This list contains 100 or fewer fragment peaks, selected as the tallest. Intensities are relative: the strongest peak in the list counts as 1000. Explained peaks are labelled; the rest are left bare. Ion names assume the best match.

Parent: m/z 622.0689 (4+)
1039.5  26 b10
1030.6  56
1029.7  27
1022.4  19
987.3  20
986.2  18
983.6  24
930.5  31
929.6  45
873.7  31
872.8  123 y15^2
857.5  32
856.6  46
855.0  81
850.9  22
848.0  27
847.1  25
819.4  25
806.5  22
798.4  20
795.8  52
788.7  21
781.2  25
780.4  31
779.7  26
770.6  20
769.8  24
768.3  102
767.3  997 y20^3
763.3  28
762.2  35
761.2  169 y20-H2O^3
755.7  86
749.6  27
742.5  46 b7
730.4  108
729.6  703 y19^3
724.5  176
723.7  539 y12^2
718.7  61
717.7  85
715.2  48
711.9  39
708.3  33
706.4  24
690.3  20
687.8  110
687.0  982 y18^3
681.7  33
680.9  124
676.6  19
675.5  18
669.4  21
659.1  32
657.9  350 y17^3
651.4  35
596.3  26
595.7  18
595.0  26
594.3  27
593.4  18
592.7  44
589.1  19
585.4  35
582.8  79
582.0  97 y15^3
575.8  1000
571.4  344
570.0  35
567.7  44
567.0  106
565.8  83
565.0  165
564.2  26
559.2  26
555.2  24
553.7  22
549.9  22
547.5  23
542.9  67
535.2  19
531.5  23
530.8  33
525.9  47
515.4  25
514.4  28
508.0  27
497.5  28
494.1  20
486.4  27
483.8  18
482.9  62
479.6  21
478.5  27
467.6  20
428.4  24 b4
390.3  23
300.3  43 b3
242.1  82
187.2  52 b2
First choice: SVLQSINPAEPHKEC(+57.02)PNPKPDK
Conf.: 99%
PTMs: carbamidomethylation on C15
Formula: C107H173N31O35S
Mass error: +1.4 ppm
Explained intensity: 46%
Backbone bonds with an ion: 6 of 21
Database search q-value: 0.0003
Protein match: Semaphorin-7A (SEMA7A, O75326)
Location: 527-548
Measured neutral mass: 2484.246 Da
Stretches of unproven order: S1-V2, I6-N7, P8-E10, P11-K22

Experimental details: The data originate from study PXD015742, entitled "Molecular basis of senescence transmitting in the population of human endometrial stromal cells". The biological material was derived from Homo sapiens. Experimental condition: strain: endometrial stromal cells from menstrual blood; material: conditioned medium (secretome); treatment: sublethal H2O2 oxidative stress (senescent); time: 7 days after oxidative stress; medium: serum-free DMEM/F12, 16 h conditioning. The peptides come from proteins digested with trypsin. Spectra from LTQ Orbitrap Velos. MS2 resolution: low (0.5 m/z tolerance).